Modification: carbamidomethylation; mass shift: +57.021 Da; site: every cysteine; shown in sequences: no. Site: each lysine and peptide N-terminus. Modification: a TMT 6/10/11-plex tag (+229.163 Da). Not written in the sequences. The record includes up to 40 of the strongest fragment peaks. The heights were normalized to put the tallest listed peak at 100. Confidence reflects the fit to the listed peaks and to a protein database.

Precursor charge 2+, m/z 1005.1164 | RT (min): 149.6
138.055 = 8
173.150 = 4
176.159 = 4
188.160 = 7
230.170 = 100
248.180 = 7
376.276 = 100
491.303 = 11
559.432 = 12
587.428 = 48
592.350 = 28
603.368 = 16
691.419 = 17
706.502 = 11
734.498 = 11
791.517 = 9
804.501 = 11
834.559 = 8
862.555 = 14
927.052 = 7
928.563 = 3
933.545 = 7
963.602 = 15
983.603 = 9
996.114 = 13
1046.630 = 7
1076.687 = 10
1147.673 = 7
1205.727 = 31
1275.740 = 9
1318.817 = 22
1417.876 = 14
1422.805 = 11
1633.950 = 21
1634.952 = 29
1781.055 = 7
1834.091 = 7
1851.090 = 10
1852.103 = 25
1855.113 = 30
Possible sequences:
- KFGATLEIVTDK (99%)
Modifications: only the fixed ones
Molecular formula: C84[13C]12H160N17[15N]3O25
Monoisotopic mass: 2008.2177 Da
Intensity explained: 82%
Bond coverage: 11 of 11
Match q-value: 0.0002
Protein: Eukaryotic peptide chain release factor subunit 1 (ETF1, P62495)
Location: 384-395
Protein's organism: Homo sapiens
Identified fragments: y1 = 376.276 | cleaved tag = 230.170 | b1 = 587.428 | b7 = 1205.727 | b11 iso1 = 1634.952 | y3 = 592.350 | b8 = 1318.817 | b11 = 1633.950 | y4 = 691.419 | b7²⁺ = 603.368 | b5 = 963.602 | b9 = 1417.876 | b4 = 862.555 | prec-H2O²⁺ = 996.114 | a1 = 559.432 | b2 = 734.498 | y2 = 491.303 | y5 = 804.501 | y11 = 1422.805 | a2 = 706.502 | b6 = 1076.687 | b3 = 791.517 | y10 = 1275.740 | a4 = 834.559 | y6 = 933.545 | y8 = 1147.673 | y7 = 1046.630

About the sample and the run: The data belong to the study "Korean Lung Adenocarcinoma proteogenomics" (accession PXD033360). This sample is of Homo sapiens origin. Sample conditions: material: lung tissue; clinical group: never-smoker lung adenocarcinoma without EGFR or ALK alteration; extract: tryptic peptides, high-pH reversed-phase fraction, global proteome; fraction: 19. Digestion protease: trypsin. Acquired on Q Exactive with HCD.